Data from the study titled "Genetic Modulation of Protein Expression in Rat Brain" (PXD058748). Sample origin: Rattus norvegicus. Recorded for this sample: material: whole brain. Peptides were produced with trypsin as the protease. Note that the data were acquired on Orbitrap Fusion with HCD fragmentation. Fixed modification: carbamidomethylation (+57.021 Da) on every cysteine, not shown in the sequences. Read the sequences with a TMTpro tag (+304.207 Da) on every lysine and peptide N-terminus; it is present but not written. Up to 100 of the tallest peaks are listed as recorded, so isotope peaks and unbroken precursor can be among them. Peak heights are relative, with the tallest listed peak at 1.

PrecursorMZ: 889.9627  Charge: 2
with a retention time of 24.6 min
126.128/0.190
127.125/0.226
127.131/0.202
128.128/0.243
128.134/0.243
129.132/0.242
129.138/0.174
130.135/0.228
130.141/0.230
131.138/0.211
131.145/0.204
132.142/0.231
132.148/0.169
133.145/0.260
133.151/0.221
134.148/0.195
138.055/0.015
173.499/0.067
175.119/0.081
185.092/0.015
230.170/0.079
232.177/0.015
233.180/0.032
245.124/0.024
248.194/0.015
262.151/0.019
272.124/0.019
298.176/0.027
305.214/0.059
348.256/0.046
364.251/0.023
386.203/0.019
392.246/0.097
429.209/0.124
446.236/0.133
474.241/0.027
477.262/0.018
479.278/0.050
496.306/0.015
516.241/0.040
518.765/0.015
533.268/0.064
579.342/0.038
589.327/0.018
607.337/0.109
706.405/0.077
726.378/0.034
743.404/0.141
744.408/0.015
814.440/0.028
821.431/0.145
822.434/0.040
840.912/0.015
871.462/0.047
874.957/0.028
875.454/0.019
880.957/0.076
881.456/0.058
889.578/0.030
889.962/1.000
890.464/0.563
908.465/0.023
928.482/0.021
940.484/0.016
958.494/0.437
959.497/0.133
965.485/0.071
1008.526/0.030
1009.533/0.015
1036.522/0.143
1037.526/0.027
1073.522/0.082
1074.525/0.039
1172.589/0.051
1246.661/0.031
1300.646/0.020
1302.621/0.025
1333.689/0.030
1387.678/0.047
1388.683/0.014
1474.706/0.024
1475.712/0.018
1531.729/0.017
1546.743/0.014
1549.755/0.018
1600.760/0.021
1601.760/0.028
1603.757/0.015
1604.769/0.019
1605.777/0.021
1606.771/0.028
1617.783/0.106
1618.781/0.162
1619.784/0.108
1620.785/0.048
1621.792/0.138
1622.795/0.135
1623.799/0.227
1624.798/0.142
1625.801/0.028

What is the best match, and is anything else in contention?
SSQVDSGAPLSPSSR
Confidence: confident

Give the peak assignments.
y1: 175.12
y2: 262.15
y4: 446.24
y5: 533.27
y7: 743.40
y8: 814.44
y9: 871.46
y10: 958.49
y11: 1073.52
y12: 1172.59
y13: 1300.65
y14: 1387.68
b1: 392.25
b2: 479.28
b3: 607.34
b4: 706.41
b5: 821.43
b6: 908.47
b7: 965.49
b8: 1036.52
b10: 1246.66
b11: 1333.69
y2-NH3: 245.12
y4-NH3: 429.21
y5-NH3: 516.24
y7-NH3: 726.38
y10-H2O: 940.48
b3-H2O: 589.33
a1: 364.25
a3: 579.34
a8: 1008.53
parent-H2O^2: 880.96
parent^2: 889.96
int. SP: 185.09
int. SPS: 272.12
int. PLS: 298.18
tag ion: 305.21
reporter: 126.13
reporter: 127.13
reporter: 127.13
reporter: 128.13
reporter: 128.13
reporter: 129.13
reporter: 129.14
reporter: 130.14
reporter: 130.14
reporter: 131.14
reporter: 131.15
reporter: 132.14
reporter: 132.15
reporter: 133.15
reporter: 133.15
reporter: 134.15
y7 isotope: 744.41
b5 isotope: 822.43
parent-H2O^2 isotope: 881.46
parent^2 isotope: 890.46
y10 isotope: 959.50
a8 isotope: 1009.53
b8 isotope: 1037.53
y11 isotope: 1074.53
y14 isotope: 1388.68